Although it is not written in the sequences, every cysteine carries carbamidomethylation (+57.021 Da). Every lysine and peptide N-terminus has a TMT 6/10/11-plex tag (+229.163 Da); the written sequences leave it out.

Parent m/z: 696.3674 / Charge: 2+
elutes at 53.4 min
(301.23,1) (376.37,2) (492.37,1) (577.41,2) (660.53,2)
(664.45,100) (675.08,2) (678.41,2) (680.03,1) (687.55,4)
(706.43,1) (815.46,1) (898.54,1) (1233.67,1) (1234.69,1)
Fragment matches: 376.37 y1 | 301.23 b1 | 577.41 b3 | 706.43 b4 | 687.55 precursor-H2O^2
Best candidate: AFEEM[Oxidation]YK
Match probability: 0.90
Modifications: oxidation on M5
Formula: C58[13C]8H100N10[15N]2O18S
Precursor mass error: -0.4 ppm
Explained intensity: 8%
Cleavages seen: 4 of 6
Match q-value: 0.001
Protein: Tudor domain-containing protein 7 (TDRD7, Q8NHU6)
Location: 364-370
Taxon: Homo sapiens
Order not shown by the fragments: F2-E3, M5-Y6

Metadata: Organism(s): Homo sapiens. Cleavage enzyme: trypsin. Precursors were fragmented using CID; instrument: Orbitrap Fusion Lumos. Fragments were measured at unit resolution, so match them within 0.5 m/z.